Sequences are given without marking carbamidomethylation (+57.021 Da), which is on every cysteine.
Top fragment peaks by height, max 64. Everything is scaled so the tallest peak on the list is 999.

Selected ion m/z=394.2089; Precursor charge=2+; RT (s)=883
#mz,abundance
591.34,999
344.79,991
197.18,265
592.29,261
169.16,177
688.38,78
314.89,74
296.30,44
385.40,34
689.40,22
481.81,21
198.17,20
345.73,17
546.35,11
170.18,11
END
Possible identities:
- VPPRDGF - 0.90
Mods: none
Monoisotopic mass: 786.4024 Da
Mass error: +1.0 ppm
Matched intensity: 95%
Bonds covered: 2 of 6
Neutral mass: 786.403 Da
Peak identities: y5 at 591.34; y5++ at 296.30; y6 at 688.38; y6++ at 344.79; b2 at 197.18; a2 at 169.16; prec-H2O++ at 385.40; y5 iso1 at 592.29; y6 iso1 at 689.40

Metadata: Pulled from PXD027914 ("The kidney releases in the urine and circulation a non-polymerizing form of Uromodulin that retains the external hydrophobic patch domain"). Organism of origin: Homo sapiens. Experimental condition: method: Orbitrap Fusion Lumos, chymotrypsin digest, CID. The peptides come from proteins digested with chymotrypsin. These are CID spectra. Fragment tolerance: 0.5 m/z.